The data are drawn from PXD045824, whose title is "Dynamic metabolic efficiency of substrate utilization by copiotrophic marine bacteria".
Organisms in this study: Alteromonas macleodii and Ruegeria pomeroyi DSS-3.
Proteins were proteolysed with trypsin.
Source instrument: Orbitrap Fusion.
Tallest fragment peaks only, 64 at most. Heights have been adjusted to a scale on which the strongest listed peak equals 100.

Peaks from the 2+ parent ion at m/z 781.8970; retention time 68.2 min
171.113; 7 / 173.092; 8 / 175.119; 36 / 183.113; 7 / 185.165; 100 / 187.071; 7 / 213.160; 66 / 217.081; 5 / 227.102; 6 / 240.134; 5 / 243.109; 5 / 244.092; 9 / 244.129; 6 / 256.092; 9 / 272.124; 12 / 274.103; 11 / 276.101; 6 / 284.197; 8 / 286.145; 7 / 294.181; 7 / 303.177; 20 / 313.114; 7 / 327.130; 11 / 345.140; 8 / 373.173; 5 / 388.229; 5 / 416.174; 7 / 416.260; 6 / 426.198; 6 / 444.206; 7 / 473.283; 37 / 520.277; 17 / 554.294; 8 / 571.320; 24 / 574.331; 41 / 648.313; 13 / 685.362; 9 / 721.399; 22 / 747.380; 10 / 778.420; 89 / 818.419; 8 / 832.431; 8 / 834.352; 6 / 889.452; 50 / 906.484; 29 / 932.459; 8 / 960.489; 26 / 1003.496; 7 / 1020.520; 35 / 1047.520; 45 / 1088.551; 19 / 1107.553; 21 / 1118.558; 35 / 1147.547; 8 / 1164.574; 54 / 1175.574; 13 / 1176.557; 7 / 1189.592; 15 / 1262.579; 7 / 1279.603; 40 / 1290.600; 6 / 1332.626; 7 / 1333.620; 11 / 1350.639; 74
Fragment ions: int. VA 171.113 | y1 175.119 | a2 185.165 | int. AD 187.071 | b2 213.160 | int. NQ 243.109 | int. ADG 244.092 | b3 284.197 | y2 303.177 | y3 416.260 | y4 473.283 | y5 574.331 | y6 721.399 | y7 778.420 | y8-NH3 889.452 | y8 906.484 | y9-NH3 1003.496 | y9 1020.520 | y10 1107.553 | b12 1147.547 | y11 1164.574 | y12-NH3 1262.579 | y12 1279.603 | y13-H2O 1332.626 | y13-NH3 1333.620 | y13 1350.639
Best hit: LVADGSNQGFTGLQR - secure, 99%
Mods: none
Formula: C66H107N21O23
Precursor error: -3.5 ppm
Intensity explained: 65%
Cleavages seen: 13 of 14
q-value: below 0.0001
From protein: Amidohydrolase domain protein (SPOA0316, Q5LKR5)
Observed mass: 1561.779 Da
Probably mixed in: VGDTAASAGFNPGLER/2 at m/z 781.38, with b3 272.124 | b4 373.173 | b5 444.206 | y5 571.320 | y6 685.362 | y7 832.431 | y9 960.489 | y10 1047.520 | y11 1118.558 | y12 1189.592